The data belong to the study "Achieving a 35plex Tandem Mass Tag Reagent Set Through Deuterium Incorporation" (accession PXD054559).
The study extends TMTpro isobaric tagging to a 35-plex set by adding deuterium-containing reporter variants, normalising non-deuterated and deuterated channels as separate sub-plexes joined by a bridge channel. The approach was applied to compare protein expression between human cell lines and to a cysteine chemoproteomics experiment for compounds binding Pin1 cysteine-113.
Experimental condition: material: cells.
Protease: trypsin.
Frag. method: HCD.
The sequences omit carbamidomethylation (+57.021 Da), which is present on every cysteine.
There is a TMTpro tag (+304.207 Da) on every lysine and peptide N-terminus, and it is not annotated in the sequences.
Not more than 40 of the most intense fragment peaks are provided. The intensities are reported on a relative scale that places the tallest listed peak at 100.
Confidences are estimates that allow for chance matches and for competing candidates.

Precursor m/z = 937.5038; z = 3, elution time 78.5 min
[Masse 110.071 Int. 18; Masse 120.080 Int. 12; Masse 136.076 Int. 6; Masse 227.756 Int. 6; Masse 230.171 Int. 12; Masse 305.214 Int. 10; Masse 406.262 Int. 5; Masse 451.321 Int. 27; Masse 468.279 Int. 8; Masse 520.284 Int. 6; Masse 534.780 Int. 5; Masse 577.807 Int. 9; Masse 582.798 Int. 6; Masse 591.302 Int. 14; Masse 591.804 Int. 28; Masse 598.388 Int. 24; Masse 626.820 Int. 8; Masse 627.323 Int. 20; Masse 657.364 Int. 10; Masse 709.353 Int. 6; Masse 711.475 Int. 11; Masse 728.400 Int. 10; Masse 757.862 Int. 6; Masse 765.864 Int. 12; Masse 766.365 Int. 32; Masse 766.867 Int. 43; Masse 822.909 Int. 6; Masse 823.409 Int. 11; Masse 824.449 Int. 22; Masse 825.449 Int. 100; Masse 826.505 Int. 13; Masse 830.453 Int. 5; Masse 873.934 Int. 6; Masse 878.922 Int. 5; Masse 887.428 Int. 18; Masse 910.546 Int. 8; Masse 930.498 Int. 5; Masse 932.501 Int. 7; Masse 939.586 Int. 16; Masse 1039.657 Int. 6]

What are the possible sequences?
NTHATTHNAYDLEVIDIFK
P(correct): 0.98

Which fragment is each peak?
451.321: y_1; 598.388: y_2; 711.475: y_3; 826.505: y_4; 939.586: y_5; 657.364: b_3; 728.400: b_4; 930.498: b_6; 591.302: b_8++; 626.820: b_9++; 765.864: b_11++; 932.501: y_13-NH3++; 582.798: b_8-NH3++; 110.071: H immonium; 120.080: F immonium; 136.076: Y immonium; 305.214: intact tag

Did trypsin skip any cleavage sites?
No site was missed.

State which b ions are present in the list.
b3, b4, b6, b8, b9 and b11.

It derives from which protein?
Poly [ADP-ribose] polymerase 1 (PARP1, P09874), residues 820 to 838.

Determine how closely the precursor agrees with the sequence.
Compared with the calculated m/z (937.5038), the error amounts to 0.0 ppm.